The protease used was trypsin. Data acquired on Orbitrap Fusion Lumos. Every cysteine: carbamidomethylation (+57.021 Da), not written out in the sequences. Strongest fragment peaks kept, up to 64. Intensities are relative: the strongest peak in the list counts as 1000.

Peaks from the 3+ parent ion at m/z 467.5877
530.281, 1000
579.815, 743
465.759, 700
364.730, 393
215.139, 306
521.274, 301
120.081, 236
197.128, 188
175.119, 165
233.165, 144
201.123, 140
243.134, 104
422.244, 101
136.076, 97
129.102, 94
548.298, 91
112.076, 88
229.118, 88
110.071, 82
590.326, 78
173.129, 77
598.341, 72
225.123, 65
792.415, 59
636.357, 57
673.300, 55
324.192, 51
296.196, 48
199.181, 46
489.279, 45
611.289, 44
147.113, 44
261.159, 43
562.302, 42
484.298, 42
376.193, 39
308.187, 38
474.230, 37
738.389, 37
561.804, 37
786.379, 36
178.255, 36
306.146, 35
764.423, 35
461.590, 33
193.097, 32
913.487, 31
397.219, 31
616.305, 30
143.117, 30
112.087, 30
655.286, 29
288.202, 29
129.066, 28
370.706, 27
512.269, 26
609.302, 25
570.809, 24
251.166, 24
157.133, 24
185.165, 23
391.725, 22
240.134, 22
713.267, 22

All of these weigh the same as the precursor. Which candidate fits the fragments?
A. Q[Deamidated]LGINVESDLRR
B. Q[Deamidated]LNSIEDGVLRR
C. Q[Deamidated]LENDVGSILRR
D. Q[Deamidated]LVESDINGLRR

D fits best. Matches (b and y ions) = 4 for A, 4 for B, 4 for C and 11 for D.

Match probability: 99%
Marked peaks:
112.087 → imm(R-NH3)
175.119 → y1
201.123 → int VE-CO
215.139 → a2
225.123 → b2-H2O
229.118 → int VE
243.134 → b2
251.166 → y4^2
308.187 → y5^2
324.192 → b3-H2O
364.730 → y6^2
422.244 → y7^2
465.759 → y8^2
484.298 → y4-NH3
521.274 → y9-H2O^2
530.281 → y9^2
570.809 → y10-H2O^2
579.815 → y10^2
598.341 → y5-NH3
636.357 → y11^2
673.300 → b6
913.487 → y8-NH3